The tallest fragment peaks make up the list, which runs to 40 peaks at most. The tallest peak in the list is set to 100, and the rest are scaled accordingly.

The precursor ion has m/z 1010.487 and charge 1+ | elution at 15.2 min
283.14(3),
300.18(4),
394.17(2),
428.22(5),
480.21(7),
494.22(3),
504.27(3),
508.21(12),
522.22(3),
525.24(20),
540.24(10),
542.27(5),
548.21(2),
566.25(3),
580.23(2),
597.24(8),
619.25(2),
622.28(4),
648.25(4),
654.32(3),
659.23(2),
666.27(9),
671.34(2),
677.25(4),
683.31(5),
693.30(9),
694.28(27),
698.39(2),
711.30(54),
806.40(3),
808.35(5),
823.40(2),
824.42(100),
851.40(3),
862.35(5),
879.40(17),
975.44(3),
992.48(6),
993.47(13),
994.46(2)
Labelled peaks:
300.18,y3
542.27,y6
824.42,y9
540.24,b6
597.24,b7
711.30,b8
808.35,b9
879.40,b10
522.22,b6-H2O
580.23,b7-NH3
693.30,b8-H2O
694.28,b8-NH3
862.35,b10-NH3
683.31,a8
851.40,a10
992.48,parent-H2O
993.47,parent-NH3
283.14,int. PGQ
525.24,int. PGQAGN
994.46,parent-NH3 isotope
Suggested sequence: GEPGQAGNPAL (confidence 0.99)
Modified residues: none
Elemental formula: C42H67N13O16
Monoisotopic mass: 1009.4829 Da
Share of listed intensity explained: 80%
From protein: Filamin-B (FLNB, O75369)
Measured neutral mass: 1009.480 Da
Residues the ladder does not order: G1-E2, P3-Q5

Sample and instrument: Organism of origin: Homo sapiens. Conditions of this sample: material: pleural effusion cells; clinical group: epithelioid malignant pleural mesothelioma; extract: HLA class I peptides (W6/32 immunoprecipitation). Digestion: none; peptides measured without protease treatment. The mass spectrometer was Bruker Daltonics timsTOF series.